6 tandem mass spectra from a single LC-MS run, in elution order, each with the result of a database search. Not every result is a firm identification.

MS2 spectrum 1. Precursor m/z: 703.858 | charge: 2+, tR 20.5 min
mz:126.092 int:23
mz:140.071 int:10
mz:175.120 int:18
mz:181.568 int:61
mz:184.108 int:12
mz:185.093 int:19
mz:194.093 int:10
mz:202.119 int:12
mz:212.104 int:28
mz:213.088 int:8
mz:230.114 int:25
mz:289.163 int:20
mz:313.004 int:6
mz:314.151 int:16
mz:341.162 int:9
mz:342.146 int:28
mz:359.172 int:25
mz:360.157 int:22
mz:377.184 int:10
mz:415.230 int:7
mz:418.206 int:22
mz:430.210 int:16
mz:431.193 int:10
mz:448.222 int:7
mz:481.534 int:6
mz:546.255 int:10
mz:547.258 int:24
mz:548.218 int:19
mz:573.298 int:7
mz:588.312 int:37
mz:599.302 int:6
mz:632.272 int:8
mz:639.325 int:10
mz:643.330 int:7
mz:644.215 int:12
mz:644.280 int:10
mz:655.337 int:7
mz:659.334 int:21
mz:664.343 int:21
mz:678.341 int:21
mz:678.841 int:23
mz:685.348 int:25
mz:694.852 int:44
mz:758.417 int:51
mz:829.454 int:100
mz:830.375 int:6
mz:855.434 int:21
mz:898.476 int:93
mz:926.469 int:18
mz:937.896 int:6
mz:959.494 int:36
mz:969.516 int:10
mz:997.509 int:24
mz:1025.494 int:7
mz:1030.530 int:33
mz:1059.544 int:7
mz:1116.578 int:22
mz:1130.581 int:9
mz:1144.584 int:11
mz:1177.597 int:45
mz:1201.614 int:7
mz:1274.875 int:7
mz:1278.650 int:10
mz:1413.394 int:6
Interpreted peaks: 175.120 (y_1), 202.119 (a_2), 212.104 (b_2-18), 213.088 (b_2-17), 230.114 (b_2), 289.163 (y_2), 359.172 (b_3-18), 360.157 (b_3-17), 377.184 (b_3), 418.206 (y_3), 430.210 (b_4-18), 431.193 (b_4-17), 448.222 (b_4), 694.852 (parent-18^2+), 959.494 (y_7), 1030.530 (y_8), 1177.597 (y_9), 1278.650 (y_10)
Proposed peptide: QTFANAKK[+100.0160]ENR
Chance of being right: 45%
Other possibilities: QTFANAK[+100.0160]KENR 40%
Same sequence; the site is what is uncertain.

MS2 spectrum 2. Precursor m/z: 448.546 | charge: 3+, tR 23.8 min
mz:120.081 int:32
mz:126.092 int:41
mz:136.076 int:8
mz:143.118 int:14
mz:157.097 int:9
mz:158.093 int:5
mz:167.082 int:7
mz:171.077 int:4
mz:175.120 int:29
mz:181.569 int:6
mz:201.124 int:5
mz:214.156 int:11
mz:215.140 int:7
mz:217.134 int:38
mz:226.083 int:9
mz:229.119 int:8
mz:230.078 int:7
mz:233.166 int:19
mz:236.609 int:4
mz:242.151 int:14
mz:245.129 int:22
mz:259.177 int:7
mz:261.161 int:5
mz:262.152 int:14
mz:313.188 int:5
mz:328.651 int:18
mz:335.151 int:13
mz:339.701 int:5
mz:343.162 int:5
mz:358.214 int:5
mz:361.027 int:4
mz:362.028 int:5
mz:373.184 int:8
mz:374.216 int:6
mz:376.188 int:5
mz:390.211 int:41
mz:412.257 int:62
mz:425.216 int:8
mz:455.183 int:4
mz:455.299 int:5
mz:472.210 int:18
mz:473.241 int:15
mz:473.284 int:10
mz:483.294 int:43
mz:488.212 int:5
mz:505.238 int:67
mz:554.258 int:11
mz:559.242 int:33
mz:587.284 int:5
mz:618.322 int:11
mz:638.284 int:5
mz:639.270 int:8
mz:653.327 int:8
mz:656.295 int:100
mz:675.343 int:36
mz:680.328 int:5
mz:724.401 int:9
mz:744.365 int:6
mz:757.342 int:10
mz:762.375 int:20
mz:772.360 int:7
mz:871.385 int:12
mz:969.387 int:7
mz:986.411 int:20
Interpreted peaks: 120.081 (imm. F), 158.093 (y_1-17), 175.120 (y_1), 201.124 (LD-28 internal), 217.134 (a_2), 229.119 (LD internal), 230.078 (DN internal), 233.166 (FL-28 internal), 236.609 (y_3^2+), 245.129 (b_2), 261.161 (FL internal), 328.651 (y_5^2+), 335.151 (y_2), 343.162 (LDN internal), 358.214 (b_3), 376.188 (FLD internal), 455.183 (y_3-17), 472.210 (y_3), 473.241 (b_4), 505.238 (b_9^2+), 559.242 (y_4), 587.284 (b_5), 638.284 (y_5-18), 639.270 (y_5-17), 656.295 (y_5), 757.342 (y_6), 871.385 (y_7), 969.387 (y_8-17), 986.411 (y_8)
Proposed peptide: PFLDNTPSHC[+57.0215]R
Chance of being right: 99%
Other possibilities: none found
Mods: carbamidomethylation on C10
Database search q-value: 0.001

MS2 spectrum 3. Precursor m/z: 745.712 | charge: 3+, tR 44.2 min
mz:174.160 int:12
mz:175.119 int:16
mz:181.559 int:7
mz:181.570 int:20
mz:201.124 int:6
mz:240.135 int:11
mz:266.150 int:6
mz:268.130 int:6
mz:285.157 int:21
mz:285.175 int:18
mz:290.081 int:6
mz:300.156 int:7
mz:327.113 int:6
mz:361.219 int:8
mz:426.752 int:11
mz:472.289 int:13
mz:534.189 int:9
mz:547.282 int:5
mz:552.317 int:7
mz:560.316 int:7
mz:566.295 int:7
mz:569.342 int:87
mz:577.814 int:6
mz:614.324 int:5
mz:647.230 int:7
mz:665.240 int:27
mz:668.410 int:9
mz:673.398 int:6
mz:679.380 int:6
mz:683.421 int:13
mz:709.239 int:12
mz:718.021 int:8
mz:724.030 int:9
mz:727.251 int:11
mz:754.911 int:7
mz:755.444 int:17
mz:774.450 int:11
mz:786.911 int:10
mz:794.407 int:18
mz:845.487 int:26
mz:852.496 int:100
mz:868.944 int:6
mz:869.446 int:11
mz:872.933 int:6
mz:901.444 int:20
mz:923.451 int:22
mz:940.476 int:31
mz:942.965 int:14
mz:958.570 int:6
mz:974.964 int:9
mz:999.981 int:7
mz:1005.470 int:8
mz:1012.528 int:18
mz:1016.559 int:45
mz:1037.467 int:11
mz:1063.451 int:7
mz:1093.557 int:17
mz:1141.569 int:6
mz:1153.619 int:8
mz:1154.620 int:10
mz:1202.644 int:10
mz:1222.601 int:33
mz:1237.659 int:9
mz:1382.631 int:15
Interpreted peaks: 175.119 (y_1), 201.124 (TV internal), 285.175 (y_5^2+), 290.081 (EC[+57.0215] internal), 300.156 (EK[+42.0106] internal), 426.752 (y_8^2+), 472.289 (y_4), 547.282 (b_9^2+), 552.317 (y_5-17), 566.295 (b_5), 569.342 (y_5), 668.410 (y_6), 679.380 (b_6), 755.444 (y_7), 794.407 (b_7), 852.496 (y_8), 923.451 (b_8), 1012.528 (y_9), 1093.557 (b_9), 1141.569 (y_10), 1222.601 (b_10), 1382.631 (b_11)
Proposed peptide: VIDHTLDEK[+42.0106]EC[+57.0215]PSVPPTVR as its M+1 isotope
Chance of being right: 99%
Other possibilities: none found
Mods: acetylation on K9 and carbamidomethylation on C11
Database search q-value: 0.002

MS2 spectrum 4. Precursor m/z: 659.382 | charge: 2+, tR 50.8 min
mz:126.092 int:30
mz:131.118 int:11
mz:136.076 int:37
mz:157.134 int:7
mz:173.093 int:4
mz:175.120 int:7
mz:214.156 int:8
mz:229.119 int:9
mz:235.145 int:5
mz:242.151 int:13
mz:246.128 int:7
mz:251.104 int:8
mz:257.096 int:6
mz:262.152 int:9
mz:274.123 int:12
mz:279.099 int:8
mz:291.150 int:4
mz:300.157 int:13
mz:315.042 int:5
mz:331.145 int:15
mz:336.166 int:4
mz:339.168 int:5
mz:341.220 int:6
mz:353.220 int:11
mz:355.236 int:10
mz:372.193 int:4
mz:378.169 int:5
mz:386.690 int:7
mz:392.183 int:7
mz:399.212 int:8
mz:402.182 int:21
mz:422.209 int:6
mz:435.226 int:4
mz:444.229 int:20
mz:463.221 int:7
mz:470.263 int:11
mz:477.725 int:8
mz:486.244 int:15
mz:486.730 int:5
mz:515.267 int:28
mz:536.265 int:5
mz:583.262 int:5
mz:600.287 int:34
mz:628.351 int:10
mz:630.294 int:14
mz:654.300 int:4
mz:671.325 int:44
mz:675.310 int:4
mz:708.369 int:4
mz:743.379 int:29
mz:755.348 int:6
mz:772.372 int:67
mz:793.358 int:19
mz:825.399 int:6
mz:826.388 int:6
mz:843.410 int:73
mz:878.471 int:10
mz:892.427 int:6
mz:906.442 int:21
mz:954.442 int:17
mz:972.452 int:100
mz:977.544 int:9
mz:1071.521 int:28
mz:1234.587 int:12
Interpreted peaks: 126.092 (imm. K(ac)-17), 136.076 (imm. Y), 175.120 (y_1), 341.220 (b_3), 708.369 (y_5), 878.471 (y_6), 977.544 (y_7)
Proposed peptide: GLK[+42.0106]VK[+42.0106]EYQLR
Chance of being right: 30%
Other possibilities: none found

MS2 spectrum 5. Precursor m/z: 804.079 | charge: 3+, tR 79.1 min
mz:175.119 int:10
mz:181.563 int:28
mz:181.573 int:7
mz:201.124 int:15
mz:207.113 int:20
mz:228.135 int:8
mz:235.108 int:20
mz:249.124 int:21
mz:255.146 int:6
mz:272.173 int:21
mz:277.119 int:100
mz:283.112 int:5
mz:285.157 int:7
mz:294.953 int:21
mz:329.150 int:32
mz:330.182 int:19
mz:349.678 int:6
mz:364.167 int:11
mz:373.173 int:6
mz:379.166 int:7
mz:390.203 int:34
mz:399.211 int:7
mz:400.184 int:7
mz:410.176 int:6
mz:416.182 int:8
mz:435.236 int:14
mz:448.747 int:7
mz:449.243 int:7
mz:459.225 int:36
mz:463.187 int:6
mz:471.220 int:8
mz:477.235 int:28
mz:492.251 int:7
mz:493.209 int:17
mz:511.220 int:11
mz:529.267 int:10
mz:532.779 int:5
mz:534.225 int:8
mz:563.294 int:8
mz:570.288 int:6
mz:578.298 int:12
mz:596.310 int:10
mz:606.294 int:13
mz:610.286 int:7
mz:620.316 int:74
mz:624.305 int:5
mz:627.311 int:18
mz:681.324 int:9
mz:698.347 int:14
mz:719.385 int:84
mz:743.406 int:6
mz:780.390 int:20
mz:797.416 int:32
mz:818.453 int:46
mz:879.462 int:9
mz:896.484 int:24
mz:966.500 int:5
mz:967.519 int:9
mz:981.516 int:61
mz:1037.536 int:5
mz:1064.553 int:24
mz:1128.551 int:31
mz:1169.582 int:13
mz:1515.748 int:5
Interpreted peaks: 175.119 (y_1), 228.135 (b_2), 255.146 (y_2-17), 272.173 (y_2), 285.157 (NK[+42.0106] internal), 349.678 (b_6^2+), 373.173 (VASD internal), 390.203 (b_7-18^2+), 399.211 (b_7^2+), 400.184 (K[+42.0106]DN internal), 410.176 (M[+15.9949]YV internal), 435.236 (y_3), 448.747 (b_8^2+), 463.187 (SDIM[+15.9949] internal), 471.220 (DNK[+42.0106]A internal), 563.294 (y_4), 570.288 (K[+42.0106]DNK[+42.0106] internal), 610.286 (b_5-17), 620.316 (y_5), 627.311 (b_5), 681.324 (b_6-17), 698.347 (b_6), 719.385 (y_6), 780.390 (b_7-17), 797.416 (b_7), 818.453 (y_7), 879.462 (b_8-17), 896.484 (b_8), 967.519 (b_9), 981.516 (y_8), 1037.536 (b_10-17), 1064.553 (y_9-64), 1128.551 (y_9), 1169.582 (b_11)
Proposed peptide: GK[+42.0106]DNK[+42.0106]AVVASDIM[+15.9949]YVVGQYPR
Chance of being right: 85%
Other possibilities: none found
Mods: acetylation on K2, acetylation on K5 and oxidation on M13
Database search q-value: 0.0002

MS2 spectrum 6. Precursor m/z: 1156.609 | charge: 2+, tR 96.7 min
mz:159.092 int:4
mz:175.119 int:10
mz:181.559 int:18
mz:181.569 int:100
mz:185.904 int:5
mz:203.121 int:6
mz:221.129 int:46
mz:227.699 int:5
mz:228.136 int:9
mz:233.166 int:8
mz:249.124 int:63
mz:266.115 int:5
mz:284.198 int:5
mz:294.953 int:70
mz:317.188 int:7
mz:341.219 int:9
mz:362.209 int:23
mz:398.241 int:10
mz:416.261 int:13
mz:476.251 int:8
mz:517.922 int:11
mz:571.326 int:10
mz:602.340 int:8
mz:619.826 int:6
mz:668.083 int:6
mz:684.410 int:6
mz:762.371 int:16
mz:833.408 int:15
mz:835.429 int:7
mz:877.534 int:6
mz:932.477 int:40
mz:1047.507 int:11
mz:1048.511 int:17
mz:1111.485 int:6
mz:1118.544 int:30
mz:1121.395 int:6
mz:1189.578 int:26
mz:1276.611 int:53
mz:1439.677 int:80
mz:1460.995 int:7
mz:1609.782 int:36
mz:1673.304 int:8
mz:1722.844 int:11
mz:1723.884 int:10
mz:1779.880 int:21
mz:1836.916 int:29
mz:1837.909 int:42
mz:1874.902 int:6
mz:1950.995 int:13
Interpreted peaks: 159.092 (imm. W), 175.119 (y_1), 221.129 (a_2), 228.136 (LGG internal), 249.124 (b_2), 284.198 (LK[+42.0106] internal), 341.219 (GLK[+42.0106] internal), 362.209 (b_3), 398.241 (GGLK[+42.0106] internal), 416.261 (y_4), 571.326 (b_6-18), 602.340 (y_5), 684.410 (b_7-18), 762.371 (y_6), 833.408 (y_7), 932.477 (y_8), 1047.507 (y_9), 1048.511 (y_9 13C), 1118.544 (y_10), 1189.578 (y_11), 1276.611 (y_12), 1439.677 (y_13), 1609.782 (y_14), 1779.880 (y_16), 1836.916 (y_17), 1837.909 (y_17 13C)
Proposed peptide: TFILGGLK[+42.0106]YSAADVAC[+57.0215]WGALR as its M+1 isotope
Chance of being right: 99%
Other possibilities: none found
Mods: acetylation on K8 and carbamidomethylation on C16
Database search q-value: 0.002

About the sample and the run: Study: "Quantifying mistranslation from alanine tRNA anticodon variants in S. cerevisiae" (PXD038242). Species sampled: Saccharomyces cerevisiae. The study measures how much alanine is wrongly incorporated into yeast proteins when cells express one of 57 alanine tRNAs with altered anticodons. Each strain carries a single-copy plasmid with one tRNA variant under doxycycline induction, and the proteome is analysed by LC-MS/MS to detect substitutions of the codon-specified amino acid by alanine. The sample: material: cells; medium: medium lacking leucine and uracil. Proteins were cut into peptides with trypsin. Instrument: Orbitrap Eclipse (fragmentation by HCD).